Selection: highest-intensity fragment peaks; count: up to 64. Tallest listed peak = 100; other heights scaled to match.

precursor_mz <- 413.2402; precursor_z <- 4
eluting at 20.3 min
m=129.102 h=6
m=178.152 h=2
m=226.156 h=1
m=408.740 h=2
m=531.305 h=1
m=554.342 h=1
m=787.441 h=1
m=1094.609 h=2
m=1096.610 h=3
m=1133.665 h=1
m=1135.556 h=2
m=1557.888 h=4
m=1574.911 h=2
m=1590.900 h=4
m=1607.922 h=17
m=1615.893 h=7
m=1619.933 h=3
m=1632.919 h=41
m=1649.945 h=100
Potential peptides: {"RRSRPETGRPRPKG": "uncertain, 60%"}
Assigned peaks: p-18^4+ (408.74), y5 (554.34), y10 (1094.61), b9 (1096.61), b13-17 (1557.89), b13 (1574.91), p (1649.95)

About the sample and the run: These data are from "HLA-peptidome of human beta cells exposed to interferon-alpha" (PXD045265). The origin of the sample is Homo sapiens. Immunopeptidomics of the human ECN90 beta-cell line, resting or exposed to interferon-alpha, to see how the cytokine changes the HLA class I peptide repertoire. Only interferon-alpha-treated runs are present in this subset, with biological replicates split into odd and even HPLC fractions. Sample conditions: strain: ECN90 beta-cell line; material: pancreatic beta cells; treatment: interferon-alpha; fraction: odd HPLC fractions pool. The experiment did not involve protease digestion of the sample. What were the spectra measured on? Q Exactive HF.